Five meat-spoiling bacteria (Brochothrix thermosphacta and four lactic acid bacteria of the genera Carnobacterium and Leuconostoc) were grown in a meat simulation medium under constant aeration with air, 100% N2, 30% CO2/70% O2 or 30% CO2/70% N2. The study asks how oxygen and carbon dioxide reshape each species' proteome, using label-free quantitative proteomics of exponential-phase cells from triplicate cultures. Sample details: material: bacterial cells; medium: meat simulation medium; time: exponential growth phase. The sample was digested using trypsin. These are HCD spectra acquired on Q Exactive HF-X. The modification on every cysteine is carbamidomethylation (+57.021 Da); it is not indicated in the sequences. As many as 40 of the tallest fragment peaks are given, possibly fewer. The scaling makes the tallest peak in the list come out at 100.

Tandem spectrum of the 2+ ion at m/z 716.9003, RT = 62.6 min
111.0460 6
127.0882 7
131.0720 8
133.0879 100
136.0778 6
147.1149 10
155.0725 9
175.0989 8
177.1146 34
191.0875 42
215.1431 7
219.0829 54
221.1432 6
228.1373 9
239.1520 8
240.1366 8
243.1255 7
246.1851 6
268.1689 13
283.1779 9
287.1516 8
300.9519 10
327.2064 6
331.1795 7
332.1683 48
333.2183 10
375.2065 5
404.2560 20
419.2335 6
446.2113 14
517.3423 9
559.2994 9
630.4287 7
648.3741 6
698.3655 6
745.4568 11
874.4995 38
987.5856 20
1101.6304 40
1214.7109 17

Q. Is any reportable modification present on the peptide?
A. Reportable modification: yes; oxidation on M1.

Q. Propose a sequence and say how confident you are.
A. M[Oxidation]ALNIEDIIASVK
Confidence: 99%

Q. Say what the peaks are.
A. 147.1149 -> y1, 191.0875 -> a2, 219.0829 -> b2, 228.1373 -> int LN, 246.1851 -> y2, 268.1689 -> b3-CH4SO, 332.1683 -> b3, 333.2183 -> y3, 404.2560 -> y4, 446.2113 -> b4, 517.3423 -> y5, 559.2994 -> b5, 630.4287 -> y6, 745.4568 -> y7, 874.4995 -> y8, 987.5856 -> y9, 1101.6304 -> y10, 1214.7109 -> y11

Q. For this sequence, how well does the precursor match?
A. Computed m/z 716.8894, giving +15.2 ppm error.

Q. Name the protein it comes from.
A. Large ribosomal subunit protein bL12 (rplL, A0A1D2L462, Brochothrix thermosphacta), residues 1 to 13.

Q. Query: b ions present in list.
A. b2, b3, b4 and b5.